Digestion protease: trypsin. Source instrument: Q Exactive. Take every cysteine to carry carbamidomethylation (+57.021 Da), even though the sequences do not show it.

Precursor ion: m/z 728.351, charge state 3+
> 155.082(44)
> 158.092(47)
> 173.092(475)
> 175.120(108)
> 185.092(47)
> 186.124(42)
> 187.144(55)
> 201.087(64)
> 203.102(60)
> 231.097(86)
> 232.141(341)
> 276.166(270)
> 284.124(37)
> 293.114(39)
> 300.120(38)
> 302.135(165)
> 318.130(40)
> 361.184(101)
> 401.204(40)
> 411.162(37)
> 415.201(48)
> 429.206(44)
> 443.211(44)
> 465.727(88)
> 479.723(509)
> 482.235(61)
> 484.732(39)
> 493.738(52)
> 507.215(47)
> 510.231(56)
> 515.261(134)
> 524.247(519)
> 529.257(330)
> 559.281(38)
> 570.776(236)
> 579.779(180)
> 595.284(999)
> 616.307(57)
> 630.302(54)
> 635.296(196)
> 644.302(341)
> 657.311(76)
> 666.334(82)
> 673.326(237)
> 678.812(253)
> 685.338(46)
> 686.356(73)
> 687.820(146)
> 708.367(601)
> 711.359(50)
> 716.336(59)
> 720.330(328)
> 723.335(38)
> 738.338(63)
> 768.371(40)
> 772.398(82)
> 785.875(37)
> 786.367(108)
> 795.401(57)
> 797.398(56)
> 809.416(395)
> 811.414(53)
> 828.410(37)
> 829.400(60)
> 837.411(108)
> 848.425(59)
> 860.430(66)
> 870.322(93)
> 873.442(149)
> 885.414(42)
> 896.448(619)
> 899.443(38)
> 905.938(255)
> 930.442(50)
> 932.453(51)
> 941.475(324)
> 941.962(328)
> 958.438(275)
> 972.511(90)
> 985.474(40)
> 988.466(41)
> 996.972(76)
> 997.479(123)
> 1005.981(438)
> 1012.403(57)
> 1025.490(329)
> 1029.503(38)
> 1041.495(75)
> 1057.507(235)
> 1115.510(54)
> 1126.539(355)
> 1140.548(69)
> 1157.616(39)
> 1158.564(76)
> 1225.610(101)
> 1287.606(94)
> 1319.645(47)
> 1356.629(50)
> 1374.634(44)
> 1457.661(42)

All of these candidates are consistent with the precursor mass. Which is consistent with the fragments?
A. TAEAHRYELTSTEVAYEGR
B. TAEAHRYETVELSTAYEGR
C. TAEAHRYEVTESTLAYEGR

Answer: C, TAEAHRYEVTESTLAYEGR.

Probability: 99%
Fragment ions: y1 = 175.120, y2 = 232.141, y3 = 361.184, y4 = 524.247, y5 = 595.284, y6 = 708.367, y7 = 809.416, y8 = 896.448, y9 = 1025.490, y10 = 1126.539, y11 = 1225.610, y14(2+) = 837.411, y15(2+) = 905.938, y17(2+) = 1005.981, y18(2+) = 1041.495, b2 = 173.092, b3 = 302.135, b5 = 510.231, b6 = 666.334, b7 = 829.400, b7(2+) = 415.201, b8 = 958.438, b8(2+) = 479.723, b9 = 1057.507, b9(2+) = 529.257, b10 = 1158.564, b10(2+) = 579.779, b11 = 1287.606, b11(2+) = 644.302, b12 = 1374.634, b12(2+) = 687.820, b13(2+) = 738.338, y1-NH3 = 158.092, y4-NH3 = 507.215, y14-H2O(2+) = 828.410, y16-H2O(2+) = 932.453, y17-H2O(2+) = 996.972, b2-H2O = 155.082, b3-H2O = 284.124, b10-H2O = 1140.548, b10-H2O(2+) = 570.776, b11-H2O(2+) = 635.296, b12-H2O = 1356.629, b12-H2O(2+) = 678.812, b13-H2O = 1457.661, b14-H2O(2+) = 785.875, b14-NH3(2+) = 786.367, a5 = 482.235, a8 = 930.442, int(AE) = 201.087, int(TE-CO) = 203.102, int(TE) = 231.097, int(YE) = 293.114, int(TES-H2O) = 300.120, int(TES) = 318.130, y17-H2O(2+) 13C = 997.479